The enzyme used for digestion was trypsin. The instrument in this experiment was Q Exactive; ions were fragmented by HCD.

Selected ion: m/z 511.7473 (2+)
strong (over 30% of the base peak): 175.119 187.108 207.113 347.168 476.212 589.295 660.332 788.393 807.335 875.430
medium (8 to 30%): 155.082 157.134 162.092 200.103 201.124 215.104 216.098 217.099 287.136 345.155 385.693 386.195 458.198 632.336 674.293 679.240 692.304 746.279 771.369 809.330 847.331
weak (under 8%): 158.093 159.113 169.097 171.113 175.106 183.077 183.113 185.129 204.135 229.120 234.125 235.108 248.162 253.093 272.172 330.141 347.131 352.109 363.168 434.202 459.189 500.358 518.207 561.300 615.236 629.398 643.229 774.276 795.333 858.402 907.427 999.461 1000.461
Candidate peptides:
1) FSQALEGDR	99%
Precursor error: -2.8 ppm
Share of listed intensity explained: 62%
Backbone bonds with an ion: 7 of 8
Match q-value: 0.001
Stretches of unproven order: G7-D8
Peaks accounted for: 175.119 -> y1, 347.168 -> y3, 476.212 -> y4, 589.295 -> y5, 660.332 -> y6, 788.393 -> y7, 875.430 -> y8, 235.108 -> b2, 363.168 -> b3, 434.202 -> b4, 158.093 -> y1-NH3, 330.141 -> y3-NH3, 458.198 -> y4-H2O, 459.189 -> y4-NH3, 771.369 -> y7-NH3, 385.693 -> y7-H2O²⁺, 858.402 -> y8-NH3, 217.099 -> b2-H2O, 345.155 -> b3-H2O, 207.113 -> a2, 157.134 -> int(AL-CO), 185.129 -> int(AL), 200.103 -> int(QA), 216.098 -> int(SQ), 287.136 -> int(SQA)